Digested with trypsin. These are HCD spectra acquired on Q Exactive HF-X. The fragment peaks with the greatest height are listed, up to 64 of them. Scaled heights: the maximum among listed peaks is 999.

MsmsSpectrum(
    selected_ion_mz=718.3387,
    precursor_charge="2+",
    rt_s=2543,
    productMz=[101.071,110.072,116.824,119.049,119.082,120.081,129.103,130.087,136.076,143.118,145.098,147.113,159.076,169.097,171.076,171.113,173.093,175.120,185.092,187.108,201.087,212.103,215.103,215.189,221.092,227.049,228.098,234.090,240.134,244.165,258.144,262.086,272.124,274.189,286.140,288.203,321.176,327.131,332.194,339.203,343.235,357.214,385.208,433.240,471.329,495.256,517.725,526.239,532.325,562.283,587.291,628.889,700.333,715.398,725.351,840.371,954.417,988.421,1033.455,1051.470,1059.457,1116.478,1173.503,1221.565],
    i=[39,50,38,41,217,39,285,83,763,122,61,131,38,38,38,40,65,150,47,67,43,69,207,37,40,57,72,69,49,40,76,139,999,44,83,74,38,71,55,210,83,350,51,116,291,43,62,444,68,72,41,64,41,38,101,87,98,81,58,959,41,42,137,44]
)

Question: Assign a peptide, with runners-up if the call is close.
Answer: VDGLPNDYEGTQK, almost certain

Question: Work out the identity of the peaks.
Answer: 147.113: y1, 433.240: y4, 562.283: y5, 725.351: y6, 840.371: y7, 954.417: y8, 1051.470: y9, 526.239: y9(2+), 1221.565: y11, 215.103: b2, 272.124: b3, 385.208: b4, 129.103: y1-H2O, 130.087: y1-NH3, 258.144: y2-NH3, 1033.455: y9-H2O, 517.725: y9-NH3(2+), 187.108: a2, 357.214: a4, 143.118: internal GL-CO, 159.076: internal GT, 171.113: internal GL, 212.103: internal PN, 286.140: internal DGL, 327.131: internal PND, 101.071: immonium Q, 136.076: immonium Y